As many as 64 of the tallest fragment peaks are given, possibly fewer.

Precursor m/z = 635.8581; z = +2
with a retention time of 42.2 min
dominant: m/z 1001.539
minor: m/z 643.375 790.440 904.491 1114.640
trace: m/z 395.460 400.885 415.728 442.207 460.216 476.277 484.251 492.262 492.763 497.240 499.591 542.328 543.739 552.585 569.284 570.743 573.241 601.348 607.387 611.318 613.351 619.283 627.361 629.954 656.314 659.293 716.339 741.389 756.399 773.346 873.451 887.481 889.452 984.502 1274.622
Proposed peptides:
1. GVLPNFTPLANK (high, 99%)
PTMs: none; Theoretical neutral mass: 1269.7081 Da; Share of listed intensity explained: 81%; Bond coverage: 6 of 11; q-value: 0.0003; Protein: Protease-4 (SAMN05444388_101194, A0A1M5G010); Location: 411-422; Precursor neutral mass: 1269.702 Da
Marked peaks: 542.328 = y(5)+; 643.375 = y(6)+; 790.440 = y(7)+; 904.491 = y(8)+; 1001.539 = y(9)+; 1114.640 = y(10)+; 984.502 = y(9)-NH3+; 492.262 = y(9)-H2O++; 492.763 = y(9)-NH3++; 611.318 = b(6)-NH3+; 460.216 = internal-PNFT

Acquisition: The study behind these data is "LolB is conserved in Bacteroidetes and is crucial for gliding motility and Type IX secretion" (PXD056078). The origin of the sample is Flavobacterium johnsoniae. Enzyme used for proteolysis: trypsin. These spectra were measured on timsTOF Pro.